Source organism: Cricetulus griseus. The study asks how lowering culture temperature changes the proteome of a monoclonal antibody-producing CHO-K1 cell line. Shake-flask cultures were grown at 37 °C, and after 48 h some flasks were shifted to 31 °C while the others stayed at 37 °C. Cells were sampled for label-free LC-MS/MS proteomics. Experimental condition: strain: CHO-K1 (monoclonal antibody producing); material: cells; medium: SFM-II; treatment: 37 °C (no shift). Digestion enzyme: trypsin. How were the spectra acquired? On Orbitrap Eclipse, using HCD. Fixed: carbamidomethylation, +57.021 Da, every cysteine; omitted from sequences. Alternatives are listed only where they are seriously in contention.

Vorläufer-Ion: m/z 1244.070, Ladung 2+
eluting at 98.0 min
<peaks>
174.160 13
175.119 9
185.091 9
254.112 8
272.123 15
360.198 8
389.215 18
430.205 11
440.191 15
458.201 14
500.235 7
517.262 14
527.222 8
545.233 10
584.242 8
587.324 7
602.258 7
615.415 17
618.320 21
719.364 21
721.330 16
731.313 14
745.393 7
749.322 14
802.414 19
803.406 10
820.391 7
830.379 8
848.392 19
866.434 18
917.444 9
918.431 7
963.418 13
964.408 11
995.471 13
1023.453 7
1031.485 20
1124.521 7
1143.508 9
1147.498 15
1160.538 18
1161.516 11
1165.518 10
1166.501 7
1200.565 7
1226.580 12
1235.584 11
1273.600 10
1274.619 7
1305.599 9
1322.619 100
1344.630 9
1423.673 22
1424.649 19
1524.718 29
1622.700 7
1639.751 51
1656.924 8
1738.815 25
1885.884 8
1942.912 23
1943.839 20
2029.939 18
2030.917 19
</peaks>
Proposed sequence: SPSWSGFVDTTPTEEFTTQNQK
Estimated confidence: high
Monoisotopic mass: 2486.1238 Da
Bonds covered: 17 of 21
Protein's organism: Cricetulus griseus
Observed mass: 2486.125 Da
Order taken from the database: P12-T13, T18-Q19, N20-K22
Explained peaks: y3 +NQK = 389.215, y5 +TQ = 618.320, y6 +T = 719.364, y7 +F = 866.434, y8 +E = 995.471, y9 +E = 1124.521, y11 +PT = 1322.619, y12 +T = 1423.673, y13 +T = 1524.718, y14 +D = 1639.751, y15 +V = 1738.815, y16 +F = 1885.884, y17 +G = 1942.912, y18 +S = 2029.939, y21^2 +PSW = 1200.565, b2 +SP = 185.091, b3 +S = 272.123, b4 +W = 458.201, b5 +S = 545.233, b6 +G = 602.258, b7 +F = 749.322, b8 +V = 848.392, b9 +D = 963.418, b11 +TT = 1165.518, y11-NH3 = 1305.599, y14-NH3 = 1622.700, y20-NH3^2 = 1143.508, b3-H2O = 254.112, b4-H2O = 440.191, b5-H2O = 527.222, b6-H2O = 584.242, b7-H2O = 731.313, b8-H2O = 830.379, b11-H2O = 1147.498, a4 = 430.205, a7 = 721.330